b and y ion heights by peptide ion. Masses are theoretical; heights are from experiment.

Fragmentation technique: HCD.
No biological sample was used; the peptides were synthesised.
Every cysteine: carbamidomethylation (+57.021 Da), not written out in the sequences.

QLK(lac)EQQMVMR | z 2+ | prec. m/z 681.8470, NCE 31
175.119	54	y1
242.150	18	b2
306.159	38	y2
332.667	1	y5++
350.187	1	b5++
396.696	1	y6++
405.228	30	y3
442.266	18	b3
479.737	1	b7++
529.271	1	b8++
536.268	37	y4
561.276	12	y8++
571.309	4	b4
617.818	4	y9++
664.327	51	y5
699.367	2	b5
792.385	63	y6
827.426	1	b6
921.428	100	y7
1057.535	1	b8
1121.544	76	y8
1188.575	1	b9
1234.628	4	y9

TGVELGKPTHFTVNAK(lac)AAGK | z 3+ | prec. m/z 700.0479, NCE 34
147.113	62	y1
159.076	52	b2
204.134	30	y2
258.145	78	b3
275.171	36	y3
346.208	44	y4
387.187	46	b4
546.325	26	y5
608.328	15	y11++
617.362	18	y6
707.378	57	y13++
731.405	56	y7
799.936	58	y15++
830.473	33	y8
856.478	51	y16++
912.486	34	b17++
920.999	45	y17++
931.521	100	y9
1020.547	20	b10
1078.589	49	y10
1413.749	51	y13

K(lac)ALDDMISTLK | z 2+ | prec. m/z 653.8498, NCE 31
147.113	22	y1
260.197	14	y2
272.160	94	b2
361.245	18	y3
385.245	43	b3
404.218	1	y7++
430.215	3	b7++
448.277	43	y4
473.731	1	b8++
500.271	13	b4
561.361	17	y5
615.298	6	b5
692.401	17	y6
746.339	8	b6
807.428	24	y7
859.423	4	b7
922.455	53	y8
946.455	1	b8
1035.539	100	y9
1047.503	1	b9
1106.576	48	y10
1160.587	1	b10

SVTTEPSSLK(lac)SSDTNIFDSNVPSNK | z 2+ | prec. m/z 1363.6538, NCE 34
147.113	6	y1
187.108	15	b2
261.156	11	y2
288.155	6	b3
348.188	7	y3
445.241	100	y4
544.309	9	y5
658.352	5	y6
745.384	15	y7
860.411	11	y8
860.418	11	b16++
1007.479	20	y9
1537.713	6	y14
1624.745	14	y15
1824.861	6	y16

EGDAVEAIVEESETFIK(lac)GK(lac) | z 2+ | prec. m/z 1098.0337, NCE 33
187.071	10	b2
276.155	33	y2
373.135	5	b4
472.204	16	b5
476.271	100	y3
589.356	76	y4
601.246	21	b6
672.284	3	b7
1594.821	9	y13

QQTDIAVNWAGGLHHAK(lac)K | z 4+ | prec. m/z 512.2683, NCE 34
147.113	42	y1
257.124	13	b2
346.696	16	y5++
347.229	40	y2
418.266	32	y3
431.748	10	y7++
460.259	96	y8++
473.199	20	b4
495.778	100	y9++
555.325	58	y4
586.283	35	b5
588.817	35	y10++
645.839	37	y11++
657.320	47	b6
692.384	37	y5
756.389	7	b7
805.468	7	y6
862.489	10	y7
870.432	7	b8
919.511	56	y8
990.548	59	y9
1176.627	5	y10

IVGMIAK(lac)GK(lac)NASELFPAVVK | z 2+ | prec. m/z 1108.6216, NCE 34
147.113	25	y1
213.160	20	b2
246.181	24	y2
270.181	67	b3
345.250	10	y3
401.222	19	b4
513.340	100	y5
660.408	18	y6
773.492	14	y7
989.567	13	y9
1174.647	25	y11
1431.784	32	y13
1631.900	10	y14

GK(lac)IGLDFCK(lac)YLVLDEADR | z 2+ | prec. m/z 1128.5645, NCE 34
175.119	43	y1
258.145	100	b2
290.146	4	y2
361.183	19	y3
371.229	17	b3
428.250	15	b4
490.226	55	y4
605.253	28	y5
718.337	53	y6
817.405	39	y7
930.489	37	y8
1093.552	56	y9
1293.668	36	y10
1885.900	8	y15

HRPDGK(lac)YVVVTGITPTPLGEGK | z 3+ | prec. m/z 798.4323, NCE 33
147.113	4	y1
204.134	7	y2
294.167	10	b2
300.671	1	y6++
333.177	2	y3
351.195	1	y7++
382.196	21	b6++
390.198	13	y4
399.721	4	y8++
463.728	66	b7++
503.282	2	y5
506.247	11	b4
513.262	100	b8++
562.796	68	b9++
600.335	64	y6
612.330	19	b10++
662.854	6	b11++
691.365	14	b12++
701.383	7	y7
734.424	3	y15++
747.907	3	b13++
763.385	14	b6
798.431	76	b14++
798.436	76	y8
899.483	41	y9
926.448	25	b7
1012.567	9	y10
1025.516	33	b8
1069.589	31	y11
1124.585	30	b9
1170.636	31	y12
1223.653	12	b10
1269.705	13	y13
1324.701	2	b11
1368.773	5	y14
1381.722	9	b12
1467.842	3	y15
1494.806	3	b13
1595.854	1	b14

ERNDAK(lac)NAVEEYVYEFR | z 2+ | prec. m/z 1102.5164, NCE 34
175.119	90	y1
322.187	100	y2
515.221	81	b4
614.293	19	y4
876.425	20	y6
1005.468	31	y7
1037.995	38	y16++
1070.522	19	b9
1134.510	26	y8
1199.565	26	b10
1233.579	25	y9
1328.608	27	b11
1618.775	25	y12
1689.812	35	y13
1882.845	26	b15

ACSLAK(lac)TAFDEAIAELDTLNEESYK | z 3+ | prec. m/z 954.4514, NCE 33
147.113	26	y1
310.176	28	y2
397.208	62	y3
526.251	43	y4
655.293	29	y5
769.336	75	y6
882.420	44	y7
983.468	59	y8
1098.495	100	y9
1211.579	60	y10
1340.622	47	y11
1411.659	47	y12

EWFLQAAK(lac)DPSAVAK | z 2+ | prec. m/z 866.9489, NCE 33
147.113	9	y1
218.150	16	y2
316.129	57	b2
317.218	10	y3
388.255	8	y4
444.245	2	y8++
463.198	27	b3
475.287	2	y5
572.340	100	y6
576.282	5	b4
687.367	24	y7
704.340	2	b5
758.378	3	b13++
775.377	2	b6
846.414	2	b7
887.483	16	y8
958.520	31	y9
1029.557	42	y10
1157.616	17	y11
1270.700	15	y12
1417.769	7	y13
1586.785	2	b14

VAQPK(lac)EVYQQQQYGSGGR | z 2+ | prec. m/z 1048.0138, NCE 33
171.113	21	b2
175.119	8	y1
232.140	4	y2
289.162	15	y3
299.171	14	b3
376.194	11	y4
433.215	36	y5
596.279	33	y6
596.340	3	b5
724.337	24	y7
725.383	6	b6
824.451	6	b7
852.396	30	y8
898.932	23	y15++
980.454	50	y9
987.515	2	b8
1108.513	49	y10
1271.576	100	y11
1370.645	48	y12
1499.687	48	y13
1699.803	12	y14
1796.856	48	y15

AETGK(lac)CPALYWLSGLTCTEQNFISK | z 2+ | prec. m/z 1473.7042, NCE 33
201.087	42	b2
234.145	96	y2
347.229	60	y3
494.297	89	y4
559.272	100	b5
608.340	64	y5
966.489	48	y8